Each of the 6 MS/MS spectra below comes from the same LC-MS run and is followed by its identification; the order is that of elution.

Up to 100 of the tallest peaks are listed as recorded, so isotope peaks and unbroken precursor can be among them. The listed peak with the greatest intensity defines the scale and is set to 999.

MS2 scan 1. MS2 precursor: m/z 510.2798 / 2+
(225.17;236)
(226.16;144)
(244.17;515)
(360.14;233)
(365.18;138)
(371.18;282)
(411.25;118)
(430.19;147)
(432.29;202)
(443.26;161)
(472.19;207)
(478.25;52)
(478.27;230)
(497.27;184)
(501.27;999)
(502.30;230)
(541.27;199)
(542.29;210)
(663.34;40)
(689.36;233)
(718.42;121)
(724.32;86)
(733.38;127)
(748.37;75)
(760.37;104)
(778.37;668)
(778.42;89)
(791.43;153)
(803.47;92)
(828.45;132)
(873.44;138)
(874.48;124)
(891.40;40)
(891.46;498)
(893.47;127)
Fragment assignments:
| m/z | ion |
|---|---|
| 244.17 | y2 |
| 478.27 | y4 |
| 663.34 | y6 |
| 778.37 | y7 |
| 891.46 | y8 |
| 542.29 | b5 |
| 689.36 | b6 |
| 873.44 | b8 |
| 760.37 | y7-H2O |
| 501.27 | precursor-H2O²⁺ |
Leading candidate: KLDNAFSPK
Assignment confidence: near certain, 99%
Modified residues: none
Molecular formula: C46H74N12O14
Order not shown by the fragments: N4-A5

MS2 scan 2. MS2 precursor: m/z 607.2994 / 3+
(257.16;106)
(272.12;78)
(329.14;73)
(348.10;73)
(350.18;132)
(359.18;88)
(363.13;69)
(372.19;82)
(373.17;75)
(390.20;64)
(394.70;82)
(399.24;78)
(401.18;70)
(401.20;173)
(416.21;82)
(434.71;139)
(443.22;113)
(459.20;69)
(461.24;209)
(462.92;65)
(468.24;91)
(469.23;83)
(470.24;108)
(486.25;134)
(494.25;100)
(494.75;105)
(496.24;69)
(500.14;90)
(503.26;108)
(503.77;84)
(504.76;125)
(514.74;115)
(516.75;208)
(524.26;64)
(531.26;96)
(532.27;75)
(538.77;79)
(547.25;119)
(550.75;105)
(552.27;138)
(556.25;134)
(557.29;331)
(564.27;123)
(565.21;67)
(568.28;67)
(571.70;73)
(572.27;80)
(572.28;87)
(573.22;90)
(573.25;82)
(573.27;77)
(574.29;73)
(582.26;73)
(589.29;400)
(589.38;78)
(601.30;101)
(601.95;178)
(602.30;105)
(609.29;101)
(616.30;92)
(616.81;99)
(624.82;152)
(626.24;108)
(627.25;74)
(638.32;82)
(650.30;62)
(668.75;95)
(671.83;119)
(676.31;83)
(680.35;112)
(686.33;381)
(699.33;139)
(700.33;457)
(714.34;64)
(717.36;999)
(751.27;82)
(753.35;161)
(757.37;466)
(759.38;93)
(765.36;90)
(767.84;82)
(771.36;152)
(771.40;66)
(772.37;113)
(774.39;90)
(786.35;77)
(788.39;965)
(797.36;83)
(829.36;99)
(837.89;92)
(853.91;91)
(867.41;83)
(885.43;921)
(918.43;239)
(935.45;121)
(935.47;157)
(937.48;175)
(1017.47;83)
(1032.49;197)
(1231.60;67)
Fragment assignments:
| m/z | ion |
|---|---|
| 390.20 | y3 |
| 461.24 | y4 |
| 589.29 | y5 |
| 717.36 | y6 |
| 359.18 | y6²⁺ |
| 788.39 | y7 |
| 394.70 | y7²⁺ |
| 935.45 | y8 |
| 853.91 | y15²⁺ |
| 486.25 | b4 |
| 557.29 | b5 |
| 686.33 | b6 |
| 757.37 | b7 |
| 885.43 | b8 |
| 443.22 | b8²⁺ |
| 1032.49 | b9 |
| 516.75 | b9²⁺ |
| 552.27 | b10²⁺ |
| 1231.60 | b11 |
| 616.30 | b11²⁺ |
| 257.16 | y2-H2O |
| 372.19 | y3-H2O |
| 373.17 | y3-NH3 |
| 572.27 | y5-NH3 |
| 699.33 | y6-H2O |
| 700.33 | y6-NH3 |
| 350.18 | y6-H2O²⁺ |
| 771.36 | y7-NH3 |
| 918.43 | y8-NH3 |
| 468.24 | b4-H2O |
| 469.23 | b4-NH3 |
| 867.41 | b8-H2O |
| 434.71 | b8-NH3²⁺ |
| 601.30 | precursor-H2O³⁺ |
| 272.12 | int. AEA |
| 329.14 | int. EAQ |
| 616.81 | b11²⁺+i |
| 772.37 | y7-NH3+i |
Leading candidate: IKEDAEAQFAQQADQK
Assignment confidence: near certain, 99%
Modified residues: none
Molecular formula: C77H122N22O29
Order not shown by the fragments: K2-D4, D14-K16

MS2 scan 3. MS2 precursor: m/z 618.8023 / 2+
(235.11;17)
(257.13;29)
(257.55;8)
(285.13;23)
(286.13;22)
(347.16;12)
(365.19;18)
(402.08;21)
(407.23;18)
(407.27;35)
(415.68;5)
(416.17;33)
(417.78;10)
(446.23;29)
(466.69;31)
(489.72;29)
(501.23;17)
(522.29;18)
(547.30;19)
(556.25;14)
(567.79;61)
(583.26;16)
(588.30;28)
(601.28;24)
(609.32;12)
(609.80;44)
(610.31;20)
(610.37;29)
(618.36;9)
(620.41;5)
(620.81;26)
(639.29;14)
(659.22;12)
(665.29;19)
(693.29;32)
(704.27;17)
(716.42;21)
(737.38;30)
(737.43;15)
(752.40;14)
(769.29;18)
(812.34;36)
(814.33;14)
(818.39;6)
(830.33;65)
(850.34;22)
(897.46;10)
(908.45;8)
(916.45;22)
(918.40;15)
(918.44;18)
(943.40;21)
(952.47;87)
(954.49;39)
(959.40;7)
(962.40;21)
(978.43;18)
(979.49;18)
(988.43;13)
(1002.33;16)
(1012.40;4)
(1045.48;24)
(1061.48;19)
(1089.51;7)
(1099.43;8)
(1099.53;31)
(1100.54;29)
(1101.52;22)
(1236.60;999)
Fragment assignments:
| m/z | ion |
|---|---|
| 407.27 | y3 |
| 522.29 | y4 |
| 737.38 | y6 |
| 952.47 | y8 |
| 1099.53 | y9 |
| 285.13 | b2 |
| 601.28 | b5 |
| 830.33 | b7 |
| 415.68 | b7²⁺ |
| 583.26 | b5-H2O |
| 812.34 | b7-H2O |
| 959.40 | b8-H2O |
| 257.13 | a2 |
| 609.80 | precursor-H2O²⁺ |
| 1236.60 | precursor |
Leading candidate: HFSQTNDFLK
Assignment confidence: near certain, 99%
Modified residues: none
Molecular formula: C56H81N15O17
Order not shown by the fragments: S3-Q4, F8-K10

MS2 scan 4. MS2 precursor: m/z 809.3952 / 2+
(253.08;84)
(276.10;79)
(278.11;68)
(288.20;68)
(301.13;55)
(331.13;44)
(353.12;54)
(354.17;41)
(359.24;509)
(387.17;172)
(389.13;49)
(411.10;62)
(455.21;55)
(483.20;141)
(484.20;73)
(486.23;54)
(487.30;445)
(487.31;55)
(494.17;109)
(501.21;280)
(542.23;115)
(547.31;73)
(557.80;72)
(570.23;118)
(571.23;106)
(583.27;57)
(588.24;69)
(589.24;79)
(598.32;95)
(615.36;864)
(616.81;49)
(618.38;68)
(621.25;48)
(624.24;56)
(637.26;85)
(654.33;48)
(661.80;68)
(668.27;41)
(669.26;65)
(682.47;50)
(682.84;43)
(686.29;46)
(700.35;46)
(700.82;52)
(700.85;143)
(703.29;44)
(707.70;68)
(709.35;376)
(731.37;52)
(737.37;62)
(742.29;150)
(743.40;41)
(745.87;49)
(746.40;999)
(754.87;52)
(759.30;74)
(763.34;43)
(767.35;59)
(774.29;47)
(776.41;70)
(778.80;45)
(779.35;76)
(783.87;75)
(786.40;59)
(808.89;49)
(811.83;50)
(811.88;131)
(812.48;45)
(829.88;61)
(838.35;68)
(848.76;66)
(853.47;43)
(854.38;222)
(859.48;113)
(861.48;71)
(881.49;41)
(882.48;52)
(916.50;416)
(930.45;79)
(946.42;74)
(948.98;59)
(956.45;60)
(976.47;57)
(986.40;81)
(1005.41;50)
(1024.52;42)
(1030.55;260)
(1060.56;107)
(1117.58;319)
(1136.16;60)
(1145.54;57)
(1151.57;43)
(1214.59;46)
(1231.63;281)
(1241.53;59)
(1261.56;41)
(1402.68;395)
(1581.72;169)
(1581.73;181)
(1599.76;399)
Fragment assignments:
| m/z | ion |
|---|---|
| 288.20 | y2 |
| 359.24 | y3 |
| 487.30 | y4 |
| 615.36 | y5 |
| 746.40 | y6 |
| 859.48 | y7 |
| 916.50 | y8 |
| 1030.55 | y9 |
| 1117.58 | y10 |
| 1231.63 | y11 |
| 709.35 | y12²⁺ |
| 387.17 | b3 |
| 501.21 | b4 |
| 588.24 | b5 |
| 759.30 | b7 |
| 1214.59 | y11-NH3 |
| 700.35 | y12-H2O²⁺ |
| 700.85 | y12-NH3²⁺ |
| 483.20 | b4-H2O |
| 570.23 | b5-H2O |
| 854.38 | b8-H2O |
| 986.40 | b9-NH3 |
| 1241.53 | b11-H2O |
Leading candidate: EAWNSNGLMQQAIR
Assignment confidence: near certain, 99%
Modified residues: none
Molecular formula: C68H108N22O22S
Order not shown by the fragments: E1-A2, I13-R14

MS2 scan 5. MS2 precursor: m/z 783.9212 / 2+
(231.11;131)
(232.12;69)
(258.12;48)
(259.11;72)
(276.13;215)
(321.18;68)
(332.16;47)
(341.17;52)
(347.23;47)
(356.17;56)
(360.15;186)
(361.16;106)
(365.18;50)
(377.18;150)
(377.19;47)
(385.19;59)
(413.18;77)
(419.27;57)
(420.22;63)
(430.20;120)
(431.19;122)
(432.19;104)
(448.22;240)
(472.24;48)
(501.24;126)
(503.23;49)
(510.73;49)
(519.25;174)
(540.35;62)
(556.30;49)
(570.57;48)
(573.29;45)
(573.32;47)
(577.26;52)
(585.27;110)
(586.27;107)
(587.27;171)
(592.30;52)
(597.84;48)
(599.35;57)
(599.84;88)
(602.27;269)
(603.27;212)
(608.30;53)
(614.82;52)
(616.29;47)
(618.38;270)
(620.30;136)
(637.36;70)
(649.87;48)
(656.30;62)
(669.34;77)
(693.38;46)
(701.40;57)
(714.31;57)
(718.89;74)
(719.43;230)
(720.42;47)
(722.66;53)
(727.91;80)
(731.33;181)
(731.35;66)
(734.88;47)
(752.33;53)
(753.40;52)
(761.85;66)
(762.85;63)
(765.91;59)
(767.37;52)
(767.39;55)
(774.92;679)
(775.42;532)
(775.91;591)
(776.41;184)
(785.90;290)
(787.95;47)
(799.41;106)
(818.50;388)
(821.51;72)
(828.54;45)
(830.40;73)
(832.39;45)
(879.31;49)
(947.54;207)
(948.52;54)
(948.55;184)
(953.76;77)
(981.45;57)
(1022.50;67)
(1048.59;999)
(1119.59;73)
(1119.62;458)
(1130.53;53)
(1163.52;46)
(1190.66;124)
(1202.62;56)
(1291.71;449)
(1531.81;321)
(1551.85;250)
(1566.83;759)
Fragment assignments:
| m/z | ion |
|---|---|
| 347.23 | y3 |
| 618.38 | y6 |
| 719.43 | y7 |
| 818.50 | y8 |
| 947.54 | y9 |
| 1048.59 | y10 |
| 1119.62 | y11 |
| 1190.66 | y12 |
| 1291.71 | y13 |
| 276.13 | b2 |
| 377.18 | b3 |
| 448.22 | b4 |
| 519.25 | b5 |
| 620.30 | b6 |
| 637.36 | y13-H2O²⁺ |
| 258.12 | b2-H2O |
| 259.11 | b2-NH3 |
| 360.15 | b3-NH3 |
| 430.20 | b4-H2O |
| 431.19 | b4-NH3 |
| 501.24 | b5-H2O |
| 731.33 | b7-H2O |
| 830.40 | b8-H2O |
| 1202.62 | b12-H2O |
| 420.22 | a4 |
| 774.92 | precursor-H2O²⁺ |
| 1566.83 | precursor |
| 775.42 | precursor-H2O²⁺+i |
| 775.91 | precursor-H2O²⁺+2i |
| 776.41 | precursor-H2O²⁺+3i |
| 948.55 | y9+i |
Leading candidate: QFTAATEVTSLAVTK
Assignment confidence: near certain, 99%
Modified residues: none
Molecular formula: C69H115N17O24
Order not shown by the fragments: Q1-F2, S10-A12, V13-K15

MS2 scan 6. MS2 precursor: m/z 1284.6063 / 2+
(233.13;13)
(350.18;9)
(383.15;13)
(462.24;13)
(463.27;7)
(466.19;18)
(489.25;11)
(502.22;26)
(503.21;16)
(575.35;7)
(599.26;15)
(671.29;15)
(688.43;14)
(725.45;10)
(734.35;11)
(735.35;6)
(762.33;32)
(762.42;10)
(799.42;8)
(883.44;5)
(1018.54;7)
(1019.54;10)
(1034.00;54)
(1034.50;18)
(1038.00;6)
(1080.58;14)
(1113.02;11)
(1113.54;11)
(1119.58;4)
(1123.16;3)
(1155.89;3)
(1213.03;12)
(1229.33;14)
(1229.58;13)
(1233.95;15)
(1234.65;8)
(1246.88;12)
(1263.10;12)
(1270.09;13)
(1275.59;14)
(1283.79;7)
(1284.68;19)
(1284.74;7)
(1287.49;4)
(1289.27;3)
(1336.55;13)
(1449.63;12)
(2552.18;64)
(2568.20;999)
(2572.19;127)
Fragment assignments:
| m/z | ion |
|---|---|
| 575.35 | y5 |
| 688.43 | y6 |
| 1018.54 | y9 |
| 1119.58 | y10 |
| 1034.00 | y18²⁺ |
| 1113.02 | y20²⁺ |
| 502.22 | b5 |
| 599.26 | b6 |
| 762.33 | b7 |
| 1336.55 | b12 |
| 1449.63 | b13 |
| 383.15 | b4-H2O |
| 1275.59 | precursor-H2O²⁺ |
| 2568.20 | precursor |
| 503.21 | b5+i |
| 1034.50 | y18²⁺+i |
Leading candidate: DEVGTPYPC(cam)ESTITSDQLILDSK
Assignment confidence: very likely, 90%
Modified residues: carbamidomethylation on C9
Molecular formula: C109H174N26O43S
Order not shown by the fragments: D1-V3, G4-T5, P8-T12, S15-Q17, I19-K23

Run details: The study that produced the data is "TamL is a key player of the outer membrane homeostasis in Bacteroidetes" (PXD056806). Taxon: Flavobacterium johnsoniae. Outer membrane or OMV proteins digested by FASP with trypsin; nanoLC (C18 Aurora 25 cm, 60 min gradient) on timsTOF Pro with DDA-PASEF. Conditions of this sample: medium: CYE medium. The proteins were cleaved with trypsin. Data acquired on timsTOF Pro.